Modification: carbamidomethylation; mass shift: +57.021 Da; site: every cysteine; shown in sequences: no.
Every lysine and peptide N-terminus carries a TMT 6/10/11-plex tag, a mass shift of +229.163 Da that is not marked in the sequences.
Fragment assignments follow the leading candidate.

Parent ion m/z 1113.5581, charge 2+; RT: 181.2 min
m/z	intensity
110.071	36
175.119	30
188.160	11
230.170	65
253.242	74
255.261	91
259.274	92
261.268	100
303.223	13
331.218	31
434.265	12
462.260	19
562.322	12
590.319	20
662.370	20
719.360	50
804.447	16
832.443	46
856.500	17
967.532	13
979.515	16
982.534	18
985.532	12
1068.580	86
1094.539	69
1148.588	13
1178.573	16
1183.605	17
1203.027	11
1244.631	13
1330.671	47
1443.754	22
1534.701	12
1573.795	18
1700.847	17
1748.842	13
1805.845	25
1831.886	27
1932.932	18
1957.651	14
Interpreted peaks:
y1	175.119
y7	856.500
y8	985.532
b1	331.218
b2	462.260
b3	590.319
b4	719.360
b5	832.443
b6	979.515
b7	1094.539
y8-H2O	967.532
y9-CH4SO	1068.580
y10-CH4SO	1183.605
y11-CH4SO	1330.671
y12-CH4SO	1443.754
b11-CH4SO	1534.701
a1	303.223
a2	434.265
a3	562.322
a5	804.447
whole tag	230.170
Peptide candidates: {"TMQEIFDM(ox)ENNINLLR": "99%"}
Mods: oxidation on M8
Theoretical neutral mass: 2225.1023 Da
Precursor error: -0.3 ppm
Bonds covered: 10 of 15
From protein: Tektin (MGAL_10B037938, A0A8B6HQ37)
Residues: 362-377
Species: Mytilus galloprovincialis
Observed mass: 2225.102 Da
Residues whose order the peaks leave open: N10-L15

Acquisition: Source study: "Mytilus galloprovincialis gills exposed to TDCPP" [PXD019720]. The biological source of the sample is Mytilus galloprovincialis. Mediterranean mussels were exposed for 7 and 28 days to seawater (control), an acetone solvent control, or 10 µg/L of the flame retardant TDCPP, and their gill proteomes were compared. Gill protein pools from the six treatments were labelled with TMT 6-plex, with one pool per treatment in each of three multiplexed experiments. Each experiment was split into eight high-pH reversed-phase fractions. Recorded for this sample: run type: fraction series; material: gills; mixed conditions: control, solvent control (acetone) and TDCPP 10 µg/L at 7 and 28 days; extract: high pH reversed-phase peptide fraction; fraction: fraction 5. Proteins were digested with trypsin. Which instrument? LTQ Orbitrap Elite.